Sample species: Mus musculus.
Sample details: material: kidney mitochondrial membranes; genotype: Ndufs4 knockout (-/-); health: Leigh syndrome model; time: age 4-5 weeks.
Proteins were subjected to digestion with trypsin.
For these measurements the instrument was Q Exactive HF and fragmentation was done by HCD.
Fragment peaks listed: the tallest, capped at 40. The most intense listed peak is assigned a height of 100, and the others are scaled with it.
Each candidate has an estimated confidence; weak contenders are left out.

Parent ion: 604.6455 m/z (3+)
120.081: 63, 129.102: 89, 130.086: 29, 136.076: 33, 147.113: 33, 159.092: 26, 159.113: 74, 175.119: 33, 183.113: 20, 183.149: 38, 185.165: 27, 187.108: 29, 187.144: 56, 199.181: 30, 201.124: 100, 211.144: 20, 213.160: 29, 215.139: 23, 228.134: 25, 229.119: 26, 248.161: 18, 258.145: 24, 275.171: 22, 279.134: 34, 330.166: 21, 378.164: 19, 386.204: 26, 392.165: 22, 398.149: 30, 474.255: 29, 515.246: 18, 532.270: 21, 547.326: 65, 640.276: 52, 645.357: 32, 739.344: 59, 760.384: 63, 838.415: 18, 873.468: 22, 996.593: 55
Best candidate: MEHLEVVTLDIQEQK
Conf.: 99%
Error: +0.6 ppm | Matched intensity: 38% | Bond coverage: 10 of 14 | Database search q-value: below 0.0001 | Observed mass: 1810.915 Da | Peptide ends: one end was not made by the enzyme | Stretches of unproven order: M1-H3, L4-E5, Q12-E13
Fragment assignments: 147.11: y1, 275.17: y2, 532.27: y4, 645.36: y5, 760.38: y6, 873.47: y7, 398.15: b3, 640.28: b5, 739.34: b6, 838.42: b7, 129.10: y1-H2O, 130.09: y1-NH3, 258.15: y2-NH3, 386.20: y3-H2O, 515.25: y4-NH3, 330.17: TLD internal